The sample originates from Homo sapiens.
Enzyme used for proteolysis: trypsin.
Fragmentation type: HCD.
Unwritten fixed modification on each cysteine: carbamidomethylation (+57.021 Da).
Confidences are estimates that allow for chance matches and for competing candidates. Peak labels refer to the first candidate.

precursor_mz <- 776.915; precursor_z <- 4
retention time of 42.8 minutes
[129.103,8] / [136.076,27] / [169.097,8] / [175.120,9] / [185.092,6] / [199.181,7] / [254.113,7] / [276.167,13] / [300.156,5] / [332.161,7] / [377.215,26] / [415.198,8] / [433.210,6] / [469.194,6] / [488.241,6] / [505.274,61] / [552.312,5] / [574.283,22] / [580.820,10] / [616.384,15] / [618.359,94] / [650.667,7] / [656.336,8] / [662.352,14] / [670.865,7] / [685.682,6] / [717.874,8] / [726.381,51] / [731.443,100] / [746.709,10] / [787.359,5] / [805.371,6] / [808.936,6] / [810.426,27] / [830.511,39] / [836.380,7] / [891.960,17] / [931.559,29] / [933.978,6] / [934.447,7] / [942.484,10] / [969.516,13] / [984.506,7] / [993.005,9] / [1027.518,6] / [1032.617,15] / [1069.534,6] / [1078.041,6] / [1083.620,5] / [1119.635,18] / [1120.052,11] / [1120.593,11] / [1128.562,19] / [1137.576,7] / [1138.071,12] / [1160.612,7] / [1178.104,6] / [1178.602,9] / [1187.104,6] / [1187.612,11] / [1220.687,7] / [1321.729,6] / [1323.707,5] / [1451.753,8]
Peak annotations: 175.12: y1 +R | 276.17: y2 +T | 377.22: y3 +T | 505.27: y4 +Q | 618.36: y5 +I | 731.44: y6 +L | 830.51: y7 +V | 931.56: y8 +T | 1119.64: y10 +ST | 1220.69: y11 +T | 1321.73: y12 +T | 616.38: b5 | 552.31: b10^2 | 580.82: b11^2 +G | 1323.71: b12 +Y | 662.35: b12^2 | 1451.75: b13 +Q | 726.38: b13^2 | 810.43: b15^2 +PA | 891.96: b16^2 +Y | 942.48: b17^2 +T | 993.01: b18^2 +T | 1137.58: b21^2 +STT | 1187.10: b22^2 +V | 717.87: b13-17^2 | 1027.52: b19-18^2 | 1078.04: b20-18^2 | 1128.56: b21-18^2 | 1178.10: b22-18^2 | 169.10: internal PA | 300.16: internal PTT | 332.16: internal PAY | 433.21: internal PAYT | 136.08: Imm-Y | 1138.07: b21^2 iso1 | 1178.60: b22-18^2 iso1 | 1187.61: b22^2 iso1
Top hit: KYKPVPTTSTGYQPAYTTSTTVLIQTTR with an M+1 precursor, very likely
Elemental formula: C139H223N35O45
Intensity explained: 76%
Bond coverage: 17 of 27